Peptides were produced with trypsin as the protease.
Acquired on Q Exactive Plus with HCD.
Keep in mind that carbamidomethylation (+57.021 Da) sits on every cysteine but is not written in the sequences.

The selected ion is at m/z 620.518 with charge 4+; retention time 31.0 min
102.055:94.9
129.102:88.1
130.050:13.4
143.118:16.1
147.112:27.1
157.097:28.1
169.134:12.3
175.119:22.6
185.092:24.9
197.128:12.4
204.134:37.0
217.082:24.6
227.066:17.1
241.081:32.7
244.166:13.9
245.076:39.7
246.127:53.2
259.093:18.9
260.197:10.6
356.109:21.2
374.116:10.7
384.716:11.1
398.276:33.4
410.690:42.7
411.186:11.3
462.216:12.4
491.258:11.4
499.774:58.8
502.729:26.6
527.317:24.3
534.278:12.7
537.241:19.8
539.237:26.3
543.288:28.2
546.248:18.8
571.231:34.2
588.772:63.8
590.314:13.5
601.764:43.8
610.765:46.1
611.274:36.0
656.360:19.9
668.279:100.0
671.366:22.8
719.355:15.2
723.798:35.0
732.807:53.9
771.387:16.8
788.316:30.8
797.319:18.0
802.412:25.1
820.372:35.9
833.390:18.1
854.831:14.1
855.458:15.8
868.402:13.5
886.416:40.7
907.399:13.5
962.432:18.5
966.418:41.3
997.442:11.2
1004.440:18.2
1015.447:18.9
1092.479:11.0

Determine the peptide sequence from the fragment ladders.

The uncharged mass of the precursor at m/z 620.518 (4+) is 2478.043 Da.

Here is the y series, read from the C-terminus and starting from water plus a proton (19.018):
y1 147.112: +128.094 = K
y2 204.134: +57.022 = G
y4 462.216: +258.082 = perhaps E + E
y5 590.314: +128.098 = K
y6 719.355: +129.041 = E
y7 833.390: +114.035 = N
y8 962.432: +129.042 = E
Taking the last y ion from MH+ leaves 1516.62 = an open gap

From a start of one proton (1.007), the b ions read from the N-terminal end:
b ion 398.276: +397.269 = an open gap
b ion 527.317: +129.041 = E
b ion 656.360: +129.043 = E
b ion 771.387: +115.027 = D
b ion 886.416: +115.029 = D
b ion 1015.447: +129.031 = E

b 1015.447 plus y 962.432 differs from the neutral mass plus two protons by 502.18 = an open gap

Together the steps give <gap 397.269>EEDDE<gap 502.18>ENEK<gap 258.082>GK, with each open stretch written as its mass.

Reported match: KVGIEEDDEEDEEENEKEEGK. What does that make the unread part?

397.269 = KVGI (calculated 397.269)
502.18 = EDEE (calculated 502.155)
258.082 = EE (calculated 258.085)
Peptide mass: 2478.041 Da (calculated).

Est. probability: 99%
Annotated peaks: imm(E) 102.055; y1-H2O 129.102; y1 147.112; y2 204.134; int EED-H2O 356.109; int EED 374.116; b4 398.276; y4 462.216; b5 527.317; y9-H2O(2+) 537.241; y9(2+) 546.248; y5 590.314; y10-H2O(2+) 601.764; y10(2+) 610.765; b6 656.360; y11(2+) 668.279; y6 719.355; y12-H2O(2+) 723.798; y12(2+) 732.807; b7 771.387; y13-H2O(2+) 788.316; y13(2+) 797.319; y7 833.390; y14(2+) 854.831; b8-H2O 868.402; b8 886.416; y8 962.432; b9-H2O 997.442; b9 1015.447